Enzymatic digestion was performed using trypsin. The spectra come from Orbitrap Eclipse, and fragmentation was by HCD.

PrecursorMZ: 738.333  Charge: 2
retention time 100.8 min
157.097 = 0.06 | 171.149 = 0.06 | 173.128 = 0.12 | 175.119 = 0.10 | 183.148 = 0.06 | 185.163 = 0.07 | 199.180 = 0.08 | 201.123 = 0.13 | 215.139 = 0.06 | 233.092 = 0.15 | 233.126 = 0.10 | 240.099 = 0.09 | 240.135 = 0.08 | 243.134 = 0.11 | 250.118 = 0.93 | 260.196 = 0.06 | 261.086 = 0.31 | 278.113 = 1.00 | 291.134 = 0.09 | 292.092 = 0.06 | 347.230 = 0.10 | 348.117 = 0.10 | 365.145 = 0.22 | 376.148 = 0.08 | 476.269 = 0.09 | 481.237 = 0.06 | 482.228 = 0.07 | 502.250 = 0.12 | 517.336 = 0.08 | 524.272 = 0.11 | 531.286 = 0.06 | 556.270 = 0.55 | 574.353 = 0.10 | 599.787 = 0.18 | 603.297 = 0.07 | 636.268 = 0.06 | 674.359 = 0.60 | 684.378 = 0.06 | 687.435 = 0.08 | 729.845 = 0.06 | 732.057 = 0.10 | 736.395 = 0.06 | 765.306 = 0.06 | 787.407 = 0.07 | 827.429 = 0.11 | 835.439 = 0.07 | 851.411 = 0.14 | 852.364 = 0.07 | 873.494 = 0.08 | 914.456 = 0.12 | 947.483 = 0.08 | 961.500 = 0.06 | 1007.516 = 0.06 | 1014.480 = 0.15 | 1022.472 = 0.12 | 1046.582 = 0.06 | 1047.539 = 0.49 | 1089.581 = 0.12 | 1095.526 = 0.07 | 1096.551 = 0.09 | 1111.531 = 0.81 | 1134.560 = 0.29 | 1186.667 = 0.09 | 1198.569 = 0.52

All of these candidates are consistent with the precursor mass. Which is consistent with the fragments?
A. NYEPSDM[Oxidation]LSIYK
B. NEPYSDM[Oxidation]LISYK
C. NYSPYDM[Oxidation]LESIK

Candidate C. b and y ions matched to peaks: 3 for A, 0 for B and 12 for C.

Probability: 99%
Assigned peaks:
internal-SI-CO	173.128
internal-SI	201.123
internal-LE-CO	215.139
internal-LE	243.134
a(2)	250.118
y(2)	260.196
b(2)-NH3	261.086
b(2)	278.113
y(3)	347.230
b(3)-NH3	348.117
b(3)	365.145
internal-PYD	376.148
y(4)	476.269
y(9)-CH4SO++	524.272
y(9)++	556.270
y(10)++	599.787
internal-PYDM[Oxidation]L	636.268
y(6)	736.395
internal-PYDM[Oxidation]LE	765.306
y(7)	851.411
y(8)	1014.480
y(9)-CH4SO	1047.539
y(9)	1111.531
y(10)-CH4SO	1134.560
y(10)	1198.569